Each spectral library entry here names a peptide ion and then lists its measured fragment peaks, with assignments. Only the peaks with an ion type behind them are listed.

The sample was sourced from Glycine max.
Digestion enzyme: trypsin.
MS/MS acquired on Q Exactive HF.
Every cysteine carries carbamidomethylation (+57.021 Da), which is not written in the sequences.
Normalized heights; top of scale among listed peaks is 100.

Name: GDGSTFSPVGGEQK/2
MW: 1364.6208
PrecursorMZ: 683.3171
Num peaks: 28
101.0715 14 imm Q
102.0556 5 imm E
120.0807 47 imm F
129.1020 26 y1-H2O
130.0862 18 y1-NH3
145.0606 15 a2
147.1128 14 y1
157.0970 5 VG internal
173.0556 32 b2
197.1282 5 PV internal
221.1281 14 TF-CO internal
230.0756 13 b3
249.1221 4 TF internal
257.1606 12 y2-H2O
258.1447 13 y2-NH3
275.1705 17 y2
299.0988 11 b4-H2O
317.1096 4 b4
386.2035 6 y3-H2O
440.2130 6 PVGGE internal
461.2355 7 y4
518.2560 63 y5
617.3214 13 y6
696.3658 4 y7-H2O
697.3510 7 y7-NH3
714.3755 100 y7
801.4103 78 y8
948.4764 36 y9
How sure: very high

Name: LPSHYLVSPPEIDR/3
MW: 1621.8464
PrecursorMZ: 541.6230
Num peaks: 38
136.0756 26 imm Y
157.0972 11 PS-CO internal
158.0918 3 y1-NH3
175.1188 35 y1
183.1491 6 a2
185.0923 7 PS internal
199.1075 3 PE-CO internal
211.1435 4 b2
225.0981 4 SH internal
227.1029 7 PE internal
301.1295 6 HY internal
304.1409 4 PSH-H2O internal
315.1660 12 y5²⁺
322.1497 7 PSH internal
340.1867 3 PEI internal
363.6921 23 y6²⁺
388.1629 4 SHY internal
403.2296 13 y3
407.2408 4 a4
435.2356 9 b4
455.2150 4 PEID internal
485.2136 13 PSHY internal
532.2717 13 y4
552.2681 6 PPEID internal
570.3022 13 a5
580.2911 4 b5-H2O
598.2980 27 b5
612.3009 4 y5-NH3
629.3243 100 y5
683.3893 9 a6
697.3654 10 PSHYLV internal
711.3807 13 b6
726.3783 31 y6
810.4539 6 b7
813.4092 21 y7
879.4749 8 b8-H2O
897.4901 4 b8
912.4799 5 y8
How sure: very high

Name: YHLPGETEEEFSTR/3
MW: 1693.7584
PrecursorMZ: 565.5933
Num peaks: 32
120.0809 43 imm F
136.0755 26 imm Y
155.0807 6 PG internal
158.0925 10 y1-NH3
175.1189 45 y1
203.1026 14 ET-CO internal
213.0869 12 ET-H2O internal
231.0951 18 ET internal
251.1505 8 HL internal
259.1375 9 y2-NH3
273.1338 7 a2
276.1664 19 y2
301.1292 92 b2
346.1739 8 y3-NH3
363.1983 70 y3
397.2079 6 LPGE internal
414.2132 100 b3
493.2430 6 y4-NH3
510.2673 96 y4
514.2142 9 PGETE internal
568.2869 15 b5
621.2961 15 y5-H2O
639.3082 58 y5
669.3374 6 a6
697.3312 19 b6
750.3410 17 y6-H2O
768.3510 67 y6
780.3660 13 b7-H2O
798.3801 10 b7
879.3872 8 y7-H2O
897.3947 19 y7
927.4260 6 b8
How sure: very high

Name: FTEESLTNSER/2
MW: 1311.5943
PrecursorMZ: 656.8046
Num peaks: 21
102.0554 15 imm E
120.0808 100 imm F
175.1188 25 y1
203.1021 9 TE-CO internal
213.0864 10 TE-H2O internal
221.1279 50 a2
231.0971 8 TE internal
231.1143 39 b2-H2O
241.0807 4 EE-H2O internal
249.1236 18 b2
259.0917 6 EE internal
360.1532 15 b3-H2O
391.1959 7 y3
505.2339 14 y4
606.2806 37 y5
719.3668 18 y6
806.3975 50 y7
935.4393 38 y8
1046.4678 4 y9-H2O
1064.4800 40 y9
1165.5219 10 y10
How sure: very high